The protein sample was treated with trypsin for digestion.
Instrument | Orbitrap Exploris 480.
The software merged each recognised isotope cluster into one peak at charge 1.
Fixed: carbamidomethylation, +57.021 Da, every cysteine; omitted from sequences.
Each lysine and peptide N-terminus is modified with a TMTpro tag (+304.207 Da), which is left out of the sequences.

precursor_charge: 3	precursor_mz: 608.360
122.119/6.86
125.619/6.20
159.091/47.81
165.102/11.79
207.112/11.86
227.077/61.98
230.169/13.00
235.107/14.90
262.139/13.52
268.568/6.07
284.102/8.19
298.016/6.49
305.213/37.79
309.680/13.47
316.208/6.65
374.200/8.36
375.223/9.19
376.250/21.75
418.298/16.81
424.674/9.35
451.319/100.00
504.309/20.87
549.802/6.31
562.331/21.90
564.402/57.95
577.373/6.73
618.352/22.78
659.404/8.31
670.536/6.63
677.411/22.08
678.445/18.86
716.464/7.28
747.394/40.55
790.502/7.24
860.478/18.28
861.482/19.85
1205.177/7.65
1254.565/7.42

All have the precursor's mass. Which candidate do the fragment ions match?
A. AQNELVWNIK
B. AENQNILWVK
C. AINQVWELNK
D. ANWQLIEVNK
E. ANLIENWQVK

Best fit: A

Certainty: 99%
Fragment matches: W immonium (159.091), cleaved tag (305.213), b1 (376.250), y1 (451.319), b2 (504.309), y2 (564.402), b3 (618.352), y3 (678.445), b4 (747.394), b5 (860.478), b5 iso1 (861.482)